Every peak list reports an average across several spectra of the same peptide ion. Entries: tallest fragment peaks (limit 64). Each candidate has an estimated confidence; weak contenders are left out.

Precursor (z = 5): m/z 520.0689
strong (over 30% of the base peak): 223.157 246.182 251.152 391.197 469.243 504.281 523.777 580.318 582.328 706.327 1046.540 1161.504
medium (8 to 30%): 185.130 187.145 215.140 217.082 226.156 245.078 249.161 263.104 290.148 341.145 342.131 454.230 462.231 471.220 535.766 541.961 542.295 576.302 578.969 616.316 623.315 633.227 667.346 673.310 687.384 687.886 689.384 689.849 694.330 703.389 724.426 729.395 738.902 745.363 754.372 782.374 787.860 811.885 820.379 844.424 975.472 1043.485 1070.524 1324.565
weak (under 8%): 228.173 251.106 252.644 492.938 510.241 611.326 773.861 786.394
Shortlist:
1. KPQDLFDEFAGKHKEHLGTGDVK: 99%
Modifications: none; Formula: C116H178N32O36; Source protein: 2-oxoglutarate dehydrogenase E1 component (sucA, P0AFG3); Stretches of unproven order: K1-P2, Q3-D4, G11-H13, K14-H16, G18-D21, V22-K23
Labelled peaks:
226.156 → b2
228.173 → y2-18
246.182 → y2
341.145 → internal-PQD
454.230 → internal-PQDL
469.243 → b4
492.938 → y14^3+
541.961 → y15^3+
542.295 → y10^2+
576.302 → y6
582.328 → b5
623.315 → y17^3+
689.384 → y7
703.389 → y13^2+
729.395 → b6
738.902 → y14^2+
844.424 → b7

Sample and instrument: The biological source of the sample is Escherichia coli. Note that fragmentation was by HCD.